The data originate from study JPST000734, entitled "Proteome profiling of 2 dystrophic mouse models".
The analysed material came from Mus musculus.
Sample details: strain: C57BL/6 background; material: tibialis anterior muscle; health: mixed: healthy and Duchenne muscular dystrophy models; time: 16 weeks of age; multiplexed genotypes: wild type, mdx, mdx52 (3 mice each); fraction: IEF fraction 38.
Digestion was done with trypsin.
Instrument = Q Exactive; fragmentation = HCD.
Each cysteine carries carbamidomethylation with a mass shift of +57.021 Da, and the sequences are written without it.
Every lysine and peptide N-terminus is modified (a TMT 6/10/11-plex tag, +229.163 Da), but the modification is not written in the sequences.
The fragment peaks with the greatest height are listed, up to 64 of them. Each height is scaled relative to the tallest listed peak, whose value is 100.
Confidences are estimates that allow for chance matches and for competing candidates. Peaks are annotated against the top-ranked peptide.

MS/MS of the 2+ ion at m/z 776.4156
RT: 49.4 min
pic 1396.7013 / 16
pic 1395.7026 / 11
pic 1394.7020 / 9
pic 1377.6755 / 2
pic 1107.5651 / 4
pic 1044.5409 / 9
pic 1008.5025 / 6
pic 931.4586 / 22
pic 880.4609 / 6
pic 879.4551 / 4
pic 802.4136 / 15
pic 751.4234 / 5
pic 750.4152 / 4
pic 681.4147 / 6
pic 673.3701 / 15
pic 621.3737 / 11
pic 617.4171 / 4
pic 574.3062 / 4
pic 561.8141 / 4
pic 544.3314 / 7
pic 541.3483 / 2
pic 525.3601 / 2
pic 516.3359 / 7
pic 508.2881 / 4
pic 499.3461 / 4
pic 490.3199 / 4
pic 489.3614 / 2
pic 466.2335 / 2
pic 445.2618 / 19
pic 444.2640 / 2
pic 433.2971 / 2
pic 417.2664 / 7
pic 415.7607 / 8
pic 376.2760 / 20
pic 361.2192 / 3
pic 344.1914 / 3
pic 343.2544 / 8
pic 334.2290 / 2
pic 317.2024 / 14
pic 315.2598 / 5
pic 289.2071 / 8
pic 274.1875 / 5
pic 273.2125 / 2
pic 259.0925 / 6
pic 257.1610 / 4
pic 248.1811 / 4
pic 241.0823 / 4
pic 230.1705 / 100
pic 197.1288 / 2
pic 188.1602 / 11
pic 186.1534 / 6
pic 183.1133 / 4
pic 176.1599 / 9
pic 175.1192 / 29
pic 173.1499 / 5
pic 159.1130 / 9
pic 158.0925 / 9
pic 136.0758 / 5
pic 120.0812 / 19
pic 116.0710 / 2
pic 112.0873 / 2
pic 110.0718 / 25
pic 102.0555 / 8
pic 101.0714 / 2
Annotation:
  175.1192 y1 +R
  274.1875 y2 +V
  361.2192 y3 +S
  508.2881 y4 +F
  621.3737 y5 +L
  750.4152 y6 +E
  879.4551 y7 +E
  1008.5025 y8 +E
  1107.5651 y9 +V
  317.2024 b1 +S
  445.2618 b2 +Q
  544.3314 b3 +V
  673.3701 b4 +E
  802.4136 b5 +E
  931.4586 b6 +E
  1044.5409 b7 +L
  158.0925 y1-NH3
  257.1610 y2-NH3
  344.1914 y3-NH3
  289.2071 a1
  417.2664 a2
  516.3359 a3
  101.0714 Imm-Q
  102.0555 Imm-E
  112.0873 Imm-R-NH3
  120.0812 Imm-F
  230.1705 cleaved tag
What it could be:
  SQVEEELFSVR - 99%
Calculated monoisotopic mass: 1550.8143 Da; Precursor mass error: +1.5 ppm; Cleavages seen: 10 of 10; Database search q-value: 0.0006; Organism: Mus musculus; Stretches of unproven order: none